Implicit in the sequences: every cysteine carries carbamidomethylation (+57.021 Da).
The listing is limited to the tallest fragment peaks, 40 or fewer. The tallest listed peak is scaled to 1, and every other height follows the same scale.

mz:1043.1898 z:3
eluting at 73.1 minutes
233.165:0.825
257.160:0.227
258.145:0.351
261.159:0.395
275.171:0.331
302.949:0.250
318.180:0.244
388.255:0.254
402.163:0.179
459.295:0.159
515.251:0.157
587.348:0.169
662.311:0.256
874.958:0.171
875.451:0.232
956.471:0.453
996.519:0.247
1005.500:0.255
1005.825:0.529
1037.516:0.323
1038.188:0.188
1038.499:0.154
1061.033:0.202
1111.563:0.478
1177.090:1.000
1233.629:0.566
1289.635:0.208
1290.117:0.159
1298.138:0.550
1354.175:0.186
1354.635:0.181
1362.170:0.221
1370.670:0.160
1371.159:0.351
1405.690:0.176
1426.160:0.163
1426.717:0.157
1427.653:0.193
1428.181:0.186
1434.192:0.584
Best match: LFGSQEIMTEKDMELFRDIQEQALQK, very strong
Mods: none
Elemental formula: C136H219N35O45S2
Calculated mass: 3126.5366 Da
Mass error: +3.5 ppm
Backbone bonds with an ion: 14 of 25
Protein match: Histone acetyltransferase KAT6A (KAT6A, Q92794)
Taxon: Homo sapiens
Stretches of unproven order: L1-F2, K11-D12, M13-E21, Q25-K26
Peak identities:
275.171: y2
388.255: y3
459.295: y4
587.348: y5
874.958: y14^2
996.519: y16^2
1061.033: y17^2
1111.563: y18^2
1177.090: y19^2
1233.629: y20^2
1298.138: y21^2
1362.170: y22^2
1405.690: y23^2
1434.192: y24^2
956.471: y24^3
261.159: b2
318.180: b3
662.311: b6
1370.670: b23^2
257.160: y2-18
258.145: y2-17
1289.635: y21-17^2
233.165: a2
1037.516: precursor-17^3
402.163: internal GSQE

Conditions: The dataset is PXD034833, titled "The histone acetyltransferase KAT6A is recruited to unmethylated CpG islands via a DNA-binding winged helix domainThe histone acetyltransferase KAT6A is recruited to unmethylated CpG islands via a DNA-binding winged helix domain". The sample under study is from Homo sapiens. The digest was prepared with trypsin. The instrument was Q Exactive HF, and the fragmentation method was HCD.